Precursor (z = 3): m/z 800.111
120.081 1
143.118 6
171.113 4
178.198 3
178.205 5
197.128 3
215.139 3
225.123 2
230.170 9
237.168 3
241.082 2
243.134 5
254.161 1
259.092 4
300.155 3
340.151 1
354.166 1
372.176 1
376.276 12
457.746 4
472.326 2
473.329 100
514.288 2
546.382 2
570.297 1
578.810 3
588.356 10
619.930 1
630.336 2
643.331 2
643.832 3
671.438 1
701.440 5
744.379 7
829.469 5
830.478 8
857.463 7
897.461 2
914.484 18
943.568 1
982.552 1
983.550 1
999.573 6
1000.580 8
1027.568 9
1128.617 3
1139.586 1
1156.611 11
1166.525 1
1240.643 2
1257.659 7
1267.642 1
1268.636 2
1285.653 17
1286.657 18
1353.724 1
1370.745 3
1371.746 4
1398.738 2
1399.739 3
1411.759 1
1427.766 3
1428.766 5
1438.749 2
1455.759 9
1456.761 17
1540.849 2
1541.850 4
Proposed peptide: RPFTQNLGLEELGIELDPK[+229.1629] - 99%
Molecular formula: C105[13C]4H177N26[15N]O33
Intensity explained: 87%
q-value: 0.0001
Neutral mass: 2397.311 Da
Order not shown by the fragments: R1-P2, F3-Q5
Labelled peaks: 376.276 -> y1, 473.329 -> y2, 237.168 -> y2++, 588.356 -> y3, 701.440 -> y4, 830.478 -> y5, 943.568 -> y6, 1000.580 -> y7, 1371.746 -> y10, 1541.850 -> y12, 254.161 -> b2, 630.336 -> b5, 744.379 -> b6, 857.463 -> b7, 914.484 -> b8, 457.746 -> b8++, 1027.568 -> b9, 514.288 -> b9++, 1156.611 -> b10, 578.810 -> b10++, 1285.653 -> b11, 643.331 -> b11++, 1398.738 -> b12, 1455.759 -> b13, 897.461 -> b8-NH3, 1139.586 -> b10-NH3, 570.297 -> b10-NH3++, 1267.642 -> b11-H2O, 1268.636 -> b11-NH3, 829.469 -> a7, 999.573 -> a9, 1128.617 -> a10, 1257.659 -> a11, 1370.745 -> a12, 1427.766 -> a13, 143.118 -> LG-CO internal, 171.113 -> LG internal, 215.139 -> LE-CO internal, 225.123 -> LE-H2O internal, 241.082 -> EE-H2O internal, 243.134 -> LE internal, 259.092 -> EE internal, 300.155 -> GLE internal, 354.166 -> LEE-H2O internal, 372.176 -> LEE internal, 120.081 -> F immonium, 230.170 -> whole tag, 1286.657 -> b11 isotope, 1399.739 -> b12 isotope, 1428.766 -> a13 isotope

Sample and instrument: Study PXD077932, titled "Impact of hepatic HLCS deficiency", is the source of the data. Sample organism: Mus musculus. Experimental condition: run type: fraction series; material: liver; genotype: Hlcs floxed; time: 24 h fasted; tmt mix: eGFP-injected control and iCre-injected Hlcs liver knockout; fraction: 2. Enzyme used for proteolysis: trypsin. Instrument: Orbitrap Fusion Lumos; fragmentation: HCD.